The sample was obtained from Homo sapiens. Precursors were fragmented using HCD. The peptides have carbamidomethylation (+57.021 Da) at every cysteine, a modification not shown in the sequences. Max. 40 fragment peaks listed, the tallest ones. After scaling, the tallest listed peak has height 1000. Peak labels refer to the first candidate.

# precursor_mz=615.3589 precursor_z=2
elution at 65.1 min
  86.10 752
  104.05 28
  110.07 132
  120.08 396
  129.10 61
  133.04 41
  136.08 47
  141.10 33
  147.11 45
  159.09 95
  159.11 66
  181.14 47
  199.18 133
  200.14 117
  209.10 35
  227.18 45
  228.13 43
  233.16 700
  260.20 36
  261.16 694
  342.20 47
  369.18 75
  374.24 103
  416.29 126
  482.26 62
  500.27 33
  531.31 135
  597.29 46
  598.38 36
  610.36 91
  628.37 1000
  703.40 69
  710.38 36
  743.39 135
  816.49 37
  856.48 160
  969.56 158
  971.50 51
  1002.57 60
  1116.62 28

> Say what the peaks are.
{"y1+ +K": 147.11, "y2+ +I": 260.20, "y4+ +GV": 416.29, "y5+ +N(deam)": 531.31, "y6+ +P": 628.37, "y7+ +D": 743.39, "y8+ +I": 856.48, "y9+ +I": 969.56, "y10+ +F": 1116.62, "b2+ +LF": 261.16, "b3+ +I": 374.24, "y1-H2O+": 129.10, "a2+": 233.16, "int(II-CO)": 199.18, "int(II)": 227.18, "int(IID)": 342.20, "int(PN(deam)GV)": 369.18, "int(PN(deam)GVI)": 482.26, "Imm-L/I": 86.10, "Imm-F": 120.08}

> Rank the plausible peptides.
LFIIDPN(deam)GVIK (prob. 99%)